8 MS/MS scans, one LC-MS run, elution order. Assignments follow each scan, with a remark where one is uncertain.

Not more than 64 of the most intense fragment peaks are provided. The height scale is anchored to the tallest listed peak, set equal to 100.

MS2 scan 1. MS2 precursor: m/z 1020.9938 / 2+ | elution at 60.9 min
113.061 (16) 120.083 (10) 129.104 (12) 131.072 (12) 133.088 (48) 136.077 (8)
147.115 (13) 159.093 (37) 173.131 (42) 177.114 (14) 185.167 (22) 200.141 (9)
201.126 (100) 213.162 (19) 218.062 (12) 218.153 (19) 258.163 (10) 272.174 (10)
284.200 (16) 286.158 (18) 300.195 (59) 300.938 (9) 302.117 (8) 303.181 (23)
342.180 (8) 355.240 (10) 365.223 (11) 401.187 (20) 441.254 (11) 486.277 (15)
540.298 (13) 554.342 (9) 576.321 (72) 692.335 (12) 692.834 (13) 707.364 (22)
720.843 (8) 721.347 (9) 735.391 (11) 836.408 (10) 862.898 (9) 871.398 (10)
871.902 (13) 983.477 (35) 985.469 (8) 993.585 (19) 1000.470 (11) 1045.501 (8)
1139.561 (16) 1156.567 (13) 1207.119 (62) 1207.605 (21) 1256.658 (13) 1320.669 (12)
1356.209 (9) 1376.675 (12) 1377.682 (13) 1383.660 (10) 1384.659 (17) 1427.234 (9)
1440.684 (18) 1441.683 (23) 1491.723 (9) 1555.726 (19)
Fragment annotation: 120.08 F immonium; 129.10 y1-H2O; 147.12 y1; 159.09 W immonium; 173.13 a2; 200.14 y2-H2O; 201.13 b2; 218.15 y2; 258.16 int(VW-CO); 286.16 int(VW); 300.20 b3; 302.12 int(WN[Deamidated]); 365.22 y3; 401.19 int(VWN[Deamidated]); 486.28 b4; 576.32 y5; 692.34 y12(2+); 692.83 y12(2+) 13C; 707.36 y6; 720.84 y13(2+); 721.35 y13(2+) 13C; 836.41 y7; 871.40 y15(2+); 871.90 y15(2+) 13C; 983.48 y8; 1139.56 y10; 1376.68 y13-CH4SO; 1377.68 y13-CH4SO 13C; 1383.66 y12; 1440.68 y13; 1441.68 y13 13C
Best candidate: TVVWN[Deamidated]GPM[Oxidation]GVFEMPNFAK [98%]

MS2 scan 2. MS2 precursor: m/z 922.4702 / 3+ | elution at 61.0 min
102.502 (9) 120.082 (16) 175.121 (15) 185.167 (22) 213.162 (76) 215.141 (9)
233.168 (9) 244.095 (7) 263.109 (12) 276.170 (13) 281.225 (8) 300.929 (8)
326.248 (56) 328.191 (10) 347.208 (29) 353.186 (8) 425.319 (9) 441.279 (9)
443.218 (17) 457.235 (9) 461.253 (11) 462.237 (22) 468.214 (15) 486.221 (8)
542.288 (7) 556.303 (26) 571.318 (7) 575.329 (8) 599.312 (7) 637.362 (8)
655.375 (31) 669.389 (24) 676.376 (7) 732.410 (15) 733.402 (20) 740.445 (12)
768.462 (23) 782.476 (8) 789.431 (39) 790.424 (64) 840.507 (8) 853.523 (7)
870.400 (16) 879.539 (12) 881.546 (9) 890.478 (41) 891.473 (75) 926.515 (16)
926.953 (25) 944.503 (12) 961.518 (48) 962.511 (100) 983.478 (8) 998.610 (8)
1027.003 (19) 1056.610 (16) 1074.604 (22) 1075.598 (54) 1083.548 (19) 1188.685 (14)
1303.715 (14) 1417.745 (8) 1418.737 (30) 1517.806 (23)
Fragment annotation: 175.12 y1; 215.14 a2; 353.19 b3-H2O; 468.21 b4-H2O; 486.22 b4; 571.32 a5; 599.31 b5; 870.40 y15(2+); 926.95 y16(2+); 983.48 y17(2+); 1027.00 y18(2+); 1083.55 y19(2+)
Best candidate: ELQDIISILGM[Oxidation]DELSDEEKTTVNR at M+1 [90%]

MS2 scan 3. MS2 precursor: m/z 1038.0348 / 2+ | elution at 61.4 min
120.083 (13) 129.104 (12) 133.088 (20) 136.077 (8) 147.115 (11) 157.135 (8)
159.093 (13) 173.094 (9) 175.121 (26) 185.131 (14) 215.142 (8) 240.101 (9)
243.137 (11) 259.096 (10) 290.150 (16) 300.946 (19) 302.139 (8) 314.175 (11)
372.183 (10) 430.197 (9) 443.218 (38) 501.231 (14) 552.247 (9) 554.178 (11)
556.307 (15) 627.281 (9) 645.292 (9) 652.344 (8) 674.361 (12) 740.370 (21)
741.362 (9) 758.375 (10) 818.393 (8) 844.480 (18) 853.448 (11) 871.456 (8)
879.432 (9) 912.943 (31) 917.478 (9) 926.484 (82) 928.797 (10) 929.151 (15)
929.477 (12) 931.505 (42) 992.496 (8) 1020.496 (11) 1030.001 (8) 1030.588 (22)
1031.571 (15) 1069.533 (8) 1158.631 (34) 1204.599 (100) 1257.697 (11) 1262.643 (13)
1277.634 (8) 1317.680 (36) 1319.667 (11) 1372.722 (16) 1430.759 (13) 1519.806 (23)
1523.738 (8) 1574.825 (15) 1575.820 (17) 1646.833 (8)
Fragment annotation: 120.08 F immonium; 173.09 b2; 175.12 y1; 290.15 y2; 302.14 b3; 430.20 b4; 501.23 b5; 552.25 y4; 627.28 b7-H2O; 645.29 b7; 740.37 b8-H2O; 758.38 b8; 853.45 b9-H2O; 871.46 b9; 879.43 y7; 1204.60 y10; 1317.68 y11; 1430.76 y12; 1574.83 y14; 1575.82 y14 13C
Best candidate: TAEQAGSIIPVEIS[Formyl]VFDDR [85%]

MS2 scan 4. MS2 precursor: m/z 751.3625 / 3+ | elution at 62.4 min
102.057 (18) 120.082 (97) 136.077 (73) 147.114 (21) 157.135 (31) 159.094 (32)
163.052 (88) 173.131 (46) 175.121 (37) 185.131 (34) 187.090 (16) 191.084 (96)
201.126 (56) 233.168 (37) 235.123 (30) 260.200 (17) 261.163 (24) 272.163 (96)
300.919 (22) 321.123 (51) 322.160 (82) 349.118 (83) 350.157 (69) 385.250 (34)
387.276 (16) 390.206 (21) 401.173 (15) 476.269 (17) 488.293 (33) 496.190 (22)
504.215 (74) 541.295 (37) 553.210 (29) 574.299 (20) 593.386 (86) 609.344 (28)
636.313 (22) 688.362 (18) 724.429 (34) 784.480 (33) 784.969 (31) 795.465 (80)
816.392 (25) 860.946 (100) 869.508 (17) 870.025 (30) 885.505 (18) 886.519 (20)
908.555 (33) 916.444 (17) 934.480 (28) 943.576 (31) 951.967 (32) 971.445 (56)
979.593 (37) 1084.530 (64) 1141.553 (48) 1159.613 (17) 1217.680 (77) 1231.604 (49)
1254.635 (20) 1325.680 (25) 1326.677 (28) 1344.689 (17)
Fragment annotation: 120.08 F immonium; 136.08 Y immonium; 159.09 W immonium; 175.12 y1; 272.16 int(ASL); 322.16 a2; 350.16 b2; 401.17 int(LGDD); 541.30 y5; 688.36 y6; 816.39 y15(2+); 916.44 y17(2+); 951.97 y18(2+); 971.45 y9; 1084.53 y10; 1231.60 y11; 1326.68 y12-H2O; 1344.69 y12
Best candidate: YWASLGDDLFIN[Ammonia-loss]DAFGTAHR [40%]

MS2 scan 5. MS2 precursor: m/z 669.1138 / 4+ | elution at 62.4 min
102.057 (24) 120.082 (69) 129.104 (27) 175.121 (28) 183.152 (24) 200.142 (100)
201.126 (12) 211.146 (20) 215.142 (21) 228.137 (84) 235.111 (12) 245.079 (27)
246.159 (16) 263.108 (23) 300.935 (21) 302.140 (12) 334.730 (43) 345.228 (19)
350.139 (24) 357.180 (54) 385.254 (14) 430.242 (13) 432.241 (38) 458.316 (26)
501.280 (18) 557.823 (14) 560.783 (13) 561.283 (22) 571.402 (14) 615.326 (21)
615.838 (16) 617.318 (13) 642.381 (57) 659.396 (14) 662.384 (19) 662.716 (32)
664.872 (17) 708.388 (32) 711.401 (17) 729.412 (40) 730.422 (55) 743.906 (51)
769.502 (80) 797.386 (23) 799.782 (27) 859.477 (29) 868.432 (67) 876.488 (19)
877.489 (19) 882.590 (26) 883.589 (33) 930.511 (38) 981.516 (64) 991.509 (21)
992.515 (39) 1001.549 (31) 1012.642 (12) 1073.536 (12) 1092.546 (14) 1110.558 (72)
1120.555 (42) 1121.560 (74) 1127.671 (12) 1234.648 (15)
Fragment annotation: 102.06 E immonium; 175.12 y1; 200.14 y3-NH3(2+); 302.14 int(SVD); 357.18 int(DQL); 430.24 y7(2+); 501.28 y9(2+); 557.82 y10(2+); 659.40 y5; 664.87 y12(2+); 708.39 y13(2+); 730.42 y6; 743.91 y14(2+); 799.78 y23(3+); 859.48 y7; 930.51 y8; 1001.55 y9; 1073.54 b11; 1120.56 b23-NH3(2+)
Best candidate: AGM[Oxidation]GAEAIKDLLASVDLAAEADQLKR at M+1 [99%]

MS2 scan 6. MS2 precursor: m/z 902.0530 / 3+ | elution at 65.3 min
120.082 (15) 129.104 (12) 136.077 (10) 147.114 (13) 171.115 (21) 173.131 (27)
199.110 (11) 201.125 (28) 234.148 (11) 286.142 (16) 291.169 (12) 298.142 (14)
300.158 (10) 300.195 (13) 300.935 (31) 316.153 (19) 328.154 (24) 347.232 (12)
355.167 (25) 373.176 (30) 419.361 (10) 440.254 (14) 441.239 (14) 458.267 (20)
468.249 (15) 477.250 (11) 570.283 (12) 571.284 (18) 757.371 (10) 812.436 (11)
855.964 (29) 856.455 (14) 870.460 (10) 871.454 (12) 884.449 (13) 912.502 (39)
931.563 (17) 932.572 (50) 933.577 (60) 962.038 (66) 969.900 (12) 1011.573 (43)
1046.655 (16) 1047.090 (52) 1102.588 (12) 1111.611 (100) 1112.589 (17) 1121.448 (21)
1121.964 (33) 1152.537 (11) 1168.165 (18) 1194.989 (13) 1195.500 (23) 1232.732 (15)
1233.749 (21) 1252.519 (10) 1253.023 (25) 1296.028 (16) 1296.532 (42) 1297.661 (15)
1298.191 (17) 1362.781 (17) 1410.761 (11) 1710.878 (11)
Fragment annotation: 120.08 F immonium; 129.10 y1-H2O; 136.08 Y immonium; 147.11 y1; 173.13 a2; 201.13 b2; 291.17 y3; 298.14 b3-H2O; 316.15 b3; 477.25 y4; 1152.54 y10; 1194.99 y20(2+); 1195.50 y20(2+) 13C; 1252.52 y21(2+); 1253.02 y21(2+) 13C; 1296.03 y22(2+); 1296.53 y22(2+) 13C
Best candidate: ISDFGMDVYEEEVGLFNEDWSGK + a calcium ion in place of two protons (+37.947 Da) (site open) [40%]

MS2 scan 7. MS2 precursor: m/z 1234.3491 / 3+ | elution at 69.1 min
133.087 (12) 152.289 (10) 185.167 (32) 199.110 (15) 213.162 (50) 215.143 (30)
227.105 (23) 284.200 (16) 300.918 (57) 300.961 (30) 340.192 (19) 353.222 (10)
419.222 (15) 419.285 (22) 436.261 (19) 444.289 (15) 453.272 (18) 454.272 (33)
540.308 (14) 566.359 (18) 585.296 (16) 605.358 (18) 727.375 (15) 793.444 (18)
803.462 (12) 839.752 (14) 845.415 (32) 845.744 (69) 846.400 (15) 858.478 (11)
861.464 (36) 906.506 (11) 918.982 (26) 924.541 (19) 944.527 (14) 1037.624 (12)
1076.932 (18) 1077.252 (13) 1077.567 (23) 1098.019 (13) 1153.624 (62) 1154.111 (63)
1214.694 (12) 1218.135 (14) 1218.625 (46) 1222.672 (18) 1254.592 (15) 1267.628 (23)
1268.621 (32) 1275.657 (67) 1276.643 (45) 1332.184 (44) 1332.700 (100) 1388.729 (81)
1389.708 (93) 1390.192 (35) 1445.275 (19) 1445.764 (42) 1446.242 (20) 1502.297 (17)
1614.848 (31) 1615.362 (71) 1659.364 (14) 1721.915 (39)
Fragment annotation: 185.17 a2; 213.16 b2; 284.20 b3; 453.27 int(PELL); 454.27 b5-H2O; 566.36 int(PELLL); 793.44 b8-H2O; 861.46 y15(2+); 918.98 y16(2+); 924.54 b9; 1037.62 b10; 1153.62 y21(2+); 1214.69 y10; 1218.14 y22(2+); 1275.66 y23(2+); 1332.18 y24(2+); 1388.73 y25(2+); 1445.28 y26(2+); 1614.85 y29(2+); 1615.36 y29(2+) 13C; 1721.92 y15
Best candidate: VLATSPELLLLDEPTSALDPVSSHNIEETLLNLR at M+1 [90%]

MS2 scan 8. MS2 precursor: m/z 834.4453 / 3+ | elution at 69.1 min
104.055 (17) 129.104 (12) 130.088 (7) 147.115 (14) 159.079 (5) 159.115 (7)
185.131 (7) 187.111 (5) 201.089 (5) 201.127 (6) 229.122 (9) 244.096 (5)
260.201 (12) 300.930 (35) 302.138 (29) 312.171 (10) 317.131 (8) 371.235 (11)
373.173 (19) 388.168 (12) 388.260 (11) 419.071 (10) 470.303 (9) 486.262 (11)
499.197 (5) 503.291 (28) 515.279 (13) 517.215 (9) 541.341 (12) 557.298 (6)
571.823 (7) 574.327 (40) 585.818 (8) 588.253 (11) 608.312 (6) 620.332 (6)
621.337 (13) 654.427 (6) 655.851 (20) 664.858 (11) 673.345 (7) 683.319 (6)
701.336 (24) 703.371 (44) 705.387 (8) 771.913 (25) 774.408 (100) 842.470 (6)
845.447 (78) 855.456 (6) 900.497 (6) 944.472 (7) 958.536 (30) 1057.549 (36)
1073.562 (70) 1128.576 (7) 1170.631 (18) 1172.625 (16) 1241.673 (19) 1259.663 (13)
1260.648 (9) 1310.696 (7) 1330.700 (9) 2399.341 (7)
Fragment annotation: 104.06 M immonium; 129.10 y1-H2O; 130.09 y1-NH3; 147.12 y1; 159.08 int(AS); 159.12 int(SV-CO); 185.13 int(AI); 187.11 int(SV); 201.09 int(AE); 201.13 int(DL-CO); 229.12 int(DL); 244.10 int(DQ); 260.20 y2; 302.14 int(SVD); 317.13 b4; 371.24 y3-NH3; 388.17 b5; 388.26 y3; 470.30 int(IKDL); 486.26 y4-NH3; 499.20 b6-H2O; 503.29 y4; 517.22 b6; 557.30 y5-NH3; 574.33 y5; 585.82 b12(2+); 588.25 b7; 621.34 b13(2+); 655.85 b14-H2O(2+); 664.86 b14(2+); 673.35 a8; 683.32 b8-H2O; 701.34 b8; 703.37 y6; 705.39 b15-H2O(2+); 771.91 b16(2+); 774.41 y7; 845.45 y8; 855.46 b18-NH3(2+); 900.50 y17(2+); 944.47 b10; 958.54 y9; 1057.55 b11; 1073.56 y10; 1170.63 b12; 1172.63 y11; 1241.67 b13; 1259.66 y12; 1310.70 b14-H2O; 1330.70 y13
Best candidate: AGMGAEAIKDLLASVDLAAEADQLK at M+1 [99%]

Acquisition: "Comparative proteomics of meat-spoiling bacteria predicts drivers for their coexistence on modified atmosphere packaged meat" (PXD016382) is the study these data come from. Sample details: material: bacterial cells; medium: meat simulation medium; time: exponential growth phase. The sample was digested using trypsin. Measured on Q Exactive HF-X (HCD).